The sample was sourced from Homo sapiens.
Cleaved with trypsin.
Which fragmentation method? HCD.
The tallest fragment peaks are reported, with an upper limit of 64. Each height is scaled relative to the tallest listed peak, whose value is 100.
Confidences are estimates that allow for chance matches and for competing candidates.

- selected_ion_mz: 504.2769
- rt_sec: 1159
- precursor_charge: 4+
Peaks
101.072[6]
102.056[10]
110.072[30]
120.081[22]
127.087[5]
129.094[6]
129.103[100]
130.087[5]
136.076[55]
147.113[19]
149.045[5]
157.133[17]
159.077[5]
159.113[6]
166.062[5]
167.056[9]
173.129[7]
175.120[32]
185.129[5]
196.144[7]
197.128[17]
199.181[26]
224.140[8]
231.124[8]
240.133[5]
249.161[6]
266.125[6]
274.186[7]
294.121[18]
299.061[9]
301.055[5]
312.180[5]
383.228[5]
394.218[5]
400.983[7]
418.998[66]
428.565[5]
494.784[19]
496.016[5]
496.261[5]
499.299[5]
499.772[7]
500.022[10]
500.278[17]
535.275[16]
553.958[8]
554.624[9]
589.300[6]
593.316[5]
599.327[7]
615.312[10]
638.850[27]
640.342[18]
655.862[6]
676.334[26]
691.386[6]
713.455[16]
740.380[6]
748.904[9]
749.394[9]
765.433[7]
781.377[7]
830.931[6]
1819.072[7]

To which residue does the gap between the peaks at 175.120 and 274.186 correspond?
Subtraction gives 99.066, which matches the residue mass of valine (V) (99.068).

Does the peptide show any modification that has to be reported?
None to report.

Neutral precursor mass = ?
Taking the proton mass 1.00728 off the m/z and then multiplying by 4 gives 2013.078 Da.

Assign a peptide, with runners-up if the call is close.
QLLYDAIKHQKSSNNVR (0.99)

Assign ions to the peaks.
136.076 Imm-Y, 175.120 y1, 110.072 Imm-H, 676.334 y6, 500.278 b4-18, 535.275 y9^2, 500.022 prec-17^4, 615.312 b5-18, 748.904 y13^2, 553.958 y14^3, 224.140 b2-18, 599.327 y10^2, 499.772 prec-18^4, 274.186 y2, 589.300 y5, 101.072 a1, 655.862 y11^2, 691.386 y12^2, 740.380 y13-17^2, 394.218 int. KHQ

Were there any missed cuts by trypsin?
2 missed, following K8 and K11.

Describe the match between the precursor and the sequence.
Using the theoretical m/z of 504.2762, one obtains an error of +1.4 ppm.

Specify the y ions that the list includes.
y1, y2, y5, y6, y9, y10, y11, y12, y13 and y14.